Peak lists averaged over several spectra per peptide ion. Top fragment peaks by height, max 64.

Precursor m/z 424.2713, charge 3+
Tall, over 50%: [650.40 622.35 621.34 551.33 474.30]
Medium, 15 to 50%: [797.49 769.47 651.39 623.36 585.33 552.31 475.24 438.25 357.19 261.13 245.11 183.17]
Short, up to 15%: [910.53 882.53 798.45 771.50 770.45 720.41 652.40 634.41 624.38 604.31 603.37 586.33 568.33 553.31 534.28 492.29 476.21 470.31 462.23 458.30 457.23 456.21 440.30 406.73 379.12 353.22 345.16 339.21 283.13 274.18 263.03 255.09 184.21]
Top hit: LRPALVFLVSR - 0.99
PTMs: none; Formula: C60H103N17O13; Intensity explained: 65%; Bonds covered: 5 of 10
Fragment assignments:
y2-NH3	245.11
a3	339.21
b4	438.25
y4-NH3	457.23
y4-NH3 isotope	458.30
y4	474.30
y4 isotope	475.24
y9-H2O(2+)	492.29
b5-NH3	534.28
b5	551.33
b5 isotope	552.31
y5-H2O	603.37
y5-NH3	604.31
y5	621.34
b6	650.40
b6 isotope	651.39
y6	720.41
a7	769.47
b7	797.49
b7 isotope	798.45
b8	910.53

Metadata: Organism: Zea mays. Fragment ions were generated by HCD. Fragment tolerance: 0.5 m/z.